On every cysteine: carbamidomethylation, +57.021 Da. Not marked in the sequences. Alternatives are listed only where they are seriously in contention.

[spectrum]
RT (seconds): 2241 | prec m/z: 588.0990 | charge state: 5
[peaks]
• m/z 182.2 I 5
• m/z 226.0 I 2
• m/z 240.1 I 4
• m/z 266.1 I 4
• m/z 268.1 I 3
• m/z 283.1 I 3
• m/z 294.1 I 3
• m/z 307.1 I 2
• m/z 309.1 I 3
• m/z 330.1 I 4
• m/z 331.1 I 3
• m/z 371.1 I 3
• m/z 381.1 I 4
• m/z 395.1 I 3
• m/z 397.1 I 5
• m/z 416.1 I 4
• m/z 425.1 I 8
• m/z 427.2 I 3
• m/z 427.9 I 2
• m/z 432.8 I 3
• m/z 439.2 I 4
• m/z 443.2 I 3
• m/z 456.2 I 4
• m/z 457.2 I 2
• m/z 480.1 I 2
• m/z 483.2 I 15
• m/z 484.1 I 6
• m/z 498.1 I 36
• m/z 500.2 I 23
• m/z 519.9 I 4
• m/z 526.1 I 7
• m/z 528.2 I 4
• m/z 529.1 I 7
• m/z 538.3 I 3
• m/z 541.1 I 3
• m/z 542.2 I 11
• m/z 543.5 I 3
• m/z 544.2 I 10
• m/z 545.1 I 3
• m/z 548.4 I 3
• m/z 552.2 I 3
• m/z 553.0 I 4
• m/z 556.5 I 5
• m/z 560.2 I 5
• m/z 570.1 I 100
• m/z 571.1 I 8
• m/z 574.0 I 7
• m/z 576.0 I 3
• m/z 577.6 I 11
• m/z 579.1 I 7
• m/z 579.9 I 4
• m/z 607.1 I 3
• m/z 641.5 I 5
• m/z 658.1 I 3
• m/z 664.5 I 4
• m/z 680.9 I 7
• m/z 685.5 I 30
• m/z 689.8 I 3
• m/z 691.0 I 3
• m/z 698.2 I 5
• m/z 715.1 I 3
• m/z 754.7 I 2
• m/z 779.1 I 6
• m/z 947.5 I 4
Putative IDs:
1) LREGKQVGSGVTTDQVQAEAKESGPTTY (strong, 90%)
Modified residues: none
Chemical formula: C123H202N36O47
Theoretical neutral mass: 2935.4523 Da
Share of listed intensity explained: 8%
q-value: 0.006
Observed mass: 2935.459 Da
Residues whose order the peaks leave open: L1-G4, K5-Q17, E19-S23, G24-T26
Fragment assignments:
577.6  y11(2+)
542.2  y10(2+)
182.2  y1
456.2  b4
283.1  y2
538.3  y5

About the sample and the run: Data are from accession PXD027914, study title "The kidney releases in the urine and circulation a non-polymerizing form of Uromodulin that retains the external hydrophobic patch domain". The specimen is from Homo sapiens. Proteins were subjected to digestion with chymotrypsin. Note that fragmentation was by CID. Fragment m/z values are accurate only to about 0.5.